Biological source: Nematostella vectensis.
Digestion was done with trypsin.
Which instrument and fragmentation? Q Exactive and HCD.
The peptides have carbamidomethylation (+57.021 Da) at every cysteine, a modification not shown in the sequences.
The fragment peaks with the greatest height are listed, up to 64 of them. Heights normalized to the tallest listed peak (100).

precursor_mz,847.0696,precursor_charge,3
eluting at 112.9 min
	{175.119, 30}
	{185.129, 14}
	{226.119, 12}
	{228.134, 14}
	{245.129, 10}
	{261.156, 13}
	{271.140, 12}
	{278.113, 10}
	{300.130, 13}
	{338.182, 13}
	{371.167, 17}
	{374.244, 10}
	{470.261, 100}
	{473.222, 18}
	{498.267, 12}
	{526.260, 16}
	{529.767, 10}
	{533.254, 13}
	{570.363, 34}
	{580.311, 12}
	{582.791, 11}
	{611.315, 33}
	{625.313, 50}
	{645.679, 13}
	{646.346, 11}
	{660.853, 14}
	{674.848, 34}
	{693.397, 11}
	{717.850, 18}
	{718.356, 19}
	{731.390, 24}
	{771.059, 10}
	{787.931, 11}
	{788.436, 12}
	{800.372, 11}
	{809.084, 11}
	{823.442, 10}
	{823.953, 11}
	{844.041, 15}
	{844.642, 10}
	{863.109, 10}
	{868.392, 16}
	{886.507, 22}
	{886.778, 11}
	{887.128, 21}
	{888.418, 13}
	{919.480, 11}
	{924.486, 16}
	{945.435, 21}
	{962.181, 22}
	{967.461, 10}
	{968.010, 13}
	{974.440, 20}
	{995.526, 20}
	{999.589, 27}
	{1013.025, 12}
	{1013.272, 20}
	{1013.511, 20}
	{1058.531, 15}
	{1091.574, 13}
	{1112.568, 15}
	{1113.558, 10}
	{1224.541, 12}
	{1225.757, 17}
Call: GNVQVVLPFMTESYSSSQDPPEK
Probability: 90%
Mods: none; Chemical formula: C111H171N27O39S; Calculated mass: 2538.1948 Da; Precursor error: -3.1 ppm; Cleavages seen: 6 of 22; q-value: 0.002; Measured neutral mass: 2538.187 Da
Fragment matches: 470.261 (y4) | 974.440 (y9) | 498.267 (b5) | 1224.541 (y11) | 271.140 (b3) | 580.311 (b6-NH3) | 693.397 (b7-NH3) | 800.372 (y7)